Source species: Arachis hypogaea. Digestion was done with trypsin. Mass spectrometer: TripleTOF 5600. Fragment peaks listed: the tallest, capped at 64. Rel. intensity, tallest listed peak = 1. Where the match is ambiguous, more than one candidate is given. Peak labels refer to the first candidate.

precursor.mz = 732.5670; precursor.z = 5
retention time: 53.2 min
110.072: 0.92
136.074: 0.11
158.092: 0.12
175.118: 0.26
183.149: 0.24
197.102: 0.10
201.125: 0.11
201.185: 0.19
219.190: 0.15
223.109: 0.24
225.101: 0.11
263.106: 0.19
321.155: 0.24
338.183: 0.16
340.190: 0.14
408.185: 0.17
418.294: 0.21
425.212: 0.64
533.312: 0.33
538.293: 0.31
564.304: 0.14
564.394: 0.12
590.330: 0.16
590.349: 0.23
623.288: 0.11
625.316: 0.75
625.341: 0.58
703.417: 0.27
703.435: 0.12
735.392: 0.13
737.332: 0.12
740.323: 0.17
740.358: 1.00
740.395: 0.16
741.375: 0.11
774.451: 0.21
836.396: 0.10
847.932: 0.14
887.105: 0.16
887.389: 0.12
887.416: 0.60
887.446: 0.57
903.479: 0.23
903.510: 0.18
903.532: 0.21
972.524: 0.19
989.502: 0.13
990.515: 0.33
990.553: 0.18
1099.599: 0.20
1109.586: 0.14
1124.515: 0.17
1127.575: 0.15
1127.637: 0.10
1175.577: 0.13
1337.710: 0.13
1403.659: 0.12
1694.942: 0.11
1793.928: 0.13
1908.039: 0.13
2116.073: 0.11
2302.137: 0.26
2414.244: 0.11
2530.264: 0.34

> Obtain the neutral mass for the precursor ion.
The neutral mass is 3657.799 Da, from (m/z − 1.00728) × 5.

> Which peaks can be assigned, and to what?
y1 +R = 175.118, y2 +Y = 338.183, y3 +S = 425.212, y4 +I = 538.293, y5 +S = 625.341, y6 +D = 740.358, y7 +F = 887.416, b1 +[iTRAQ8plex]-L = 418.294, b3 +DG = 590.349, b4 +L = 703.435, b5 +A = 774.451, b6 +E = 903.510, b7 +S = 990.553, b8²⁺ +H = 564.304, b14 = 1793.928, b15 +N = 1908.039, b17 +HA = 2116.073, b19 +GE = 2302.137, b21 +ID = 2530.264, b22³⁺ +E = 887.105, y1-NH3 = 158.092, y2-NH3 = 321.155, y3-NH3 = 408.185, b7-H2O = 972.524, b8-H2O = 1109.586, int. SI = 201.125, imm. H = 110.072, imm. Y = 136.074

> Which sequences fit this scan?
1. [iTRAQ8plex]-LDGLAESHPIEVEVNHAGEIDEIFDSISYR	0.99